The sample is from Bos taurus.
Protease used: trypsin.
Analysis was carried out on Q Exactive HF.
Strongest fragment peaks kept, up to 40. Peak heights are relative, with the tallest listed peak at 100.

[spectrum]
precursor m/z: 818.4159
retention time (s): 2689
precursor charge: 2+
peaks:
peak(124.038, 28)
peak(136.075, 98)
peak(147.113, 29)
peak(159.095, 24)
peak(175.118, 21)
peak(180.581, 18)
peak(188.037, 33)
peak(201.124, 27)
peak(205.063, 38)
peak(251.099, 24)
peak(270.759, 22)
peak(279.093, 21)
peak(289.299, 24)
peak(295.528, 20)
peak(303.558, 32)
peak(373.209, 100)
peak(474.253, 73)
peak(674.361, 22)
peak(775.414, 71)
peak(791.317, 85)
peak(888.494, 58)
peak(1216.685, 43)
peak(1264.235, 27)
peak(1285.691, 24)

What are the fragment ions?
y1: 147.113
y3: 373.209
y4: 474.253
y6: 674.361
y7: 775.414
y8: 888.494
y11: 1216.685
b2: 205.063
internal TV: 201.124

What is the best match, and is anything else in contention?
GM[Oxidation]SQTNLITTVTPEK
Conf.: 99%

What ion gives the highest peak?
The ion at m/z 373.209 is y3, corresponding to the last 3 residues (PEK), charge 1+.